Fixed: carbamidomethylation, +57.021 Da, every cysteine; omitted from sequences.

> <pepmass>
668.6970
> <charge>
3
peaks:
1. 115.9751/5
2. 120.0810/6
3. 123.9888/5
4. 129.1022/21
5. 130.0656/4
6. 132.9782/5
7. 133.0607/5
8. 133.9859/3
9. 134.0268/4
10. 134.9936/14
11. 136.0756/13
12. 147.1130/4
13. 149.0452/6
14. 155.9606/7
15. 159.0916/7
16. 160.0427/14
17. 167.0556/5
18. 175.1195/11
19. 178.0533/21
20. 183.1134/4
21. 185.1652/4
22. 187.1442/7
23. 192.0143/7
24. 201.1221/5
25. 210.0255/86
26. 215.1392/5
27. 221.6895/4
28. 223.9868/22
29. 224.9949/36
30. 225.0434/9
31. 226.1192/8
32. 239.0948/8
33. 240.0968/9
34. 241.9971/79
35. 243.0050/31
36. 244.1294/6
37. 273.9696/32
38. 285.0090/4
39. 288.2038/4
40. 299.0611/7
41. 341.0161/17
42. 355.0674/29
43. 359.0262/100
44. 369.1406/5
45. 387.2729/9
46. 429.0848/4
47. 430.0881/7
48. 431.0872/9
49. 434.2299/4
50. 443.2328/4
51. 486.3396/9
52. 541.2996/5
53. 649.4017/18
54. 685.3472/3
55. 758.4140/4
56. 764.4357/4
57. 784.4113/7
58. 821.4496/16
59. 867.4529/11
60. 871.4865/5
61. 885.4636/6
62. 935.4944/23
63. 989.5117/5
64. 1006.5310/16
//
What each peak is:
175.1195,y(1) +R
288.2038,y(2) +I
387.2729,y(3) +V
486.3396,y(4) +V
649.4017,y(5) +Y
764.4357,y(6) +D
821.4496,y(7) +G
935.4944,y(8) +N
1006.5310,y(9) +A
244.1294,b(2) +DK
541.2996,b(5) +PSL
685.3472,b(7) +SG
784.4113,b(8) +V
885.4636,b(9) +T
443.2328,b(9) 2+
989.5117,y(9)-NH3
226.1192,b(2)-H2O
867.4529,b(9)-H2O
434.2299,b(9)-H2O 2+
136.0756,imm. Y
Leading candidate: DKPSLSGVTLANGDYVVIR 99%
Chemical formula: C88H146N24O29 | Precursor mass error: +0.2 ppm | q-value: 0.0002 | Residues the ladder does not order: D1-K2, P3-L5, S6-G7

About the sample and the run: Proteins were subjected to digestion with trypsin. Mass spectrometer: Orbitrap Fusion. Note that fragments of known charge are reported as if singly charged.